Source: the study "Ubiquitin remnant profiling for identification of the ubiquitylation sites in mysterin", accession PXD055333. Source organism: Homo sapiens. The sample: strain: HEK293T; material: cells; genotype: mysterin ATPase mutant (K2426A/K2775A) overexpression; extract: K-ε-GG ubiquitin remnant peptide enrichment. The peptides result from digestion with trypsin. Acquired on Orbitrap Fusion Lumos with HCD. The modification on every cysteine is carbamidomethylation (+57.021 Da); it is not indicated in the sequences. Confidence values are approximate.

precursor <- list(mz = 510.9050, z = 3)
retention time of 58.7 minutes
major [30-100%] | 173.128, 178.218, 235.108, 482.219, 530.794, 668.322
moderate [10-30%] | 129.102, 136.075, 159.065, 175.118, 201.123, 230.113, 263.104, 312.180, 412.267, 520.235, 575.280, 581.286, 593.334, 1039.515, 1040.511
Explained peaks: y1 at 175.118, y3 at 482.219, y4 at 581.286, y5 at 668.322, y7 at 1039.515, b2 at 263.104, y8-H2O(2+) at 575.280, a2 at 235.108, int TQ at 230.113, y7+i at 1040.511
Top hit: DFTQEK[+114.0429]SVFCR
Probability: 0.99
Formula: C65H99N19O22S | Mass error: -0.1 ppm | Backbone bonds with an ion: 6 of 10 | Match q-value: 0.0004 | Residues the ladder does not order: D1-F2, T3-Q4, E5-K6, F9-C10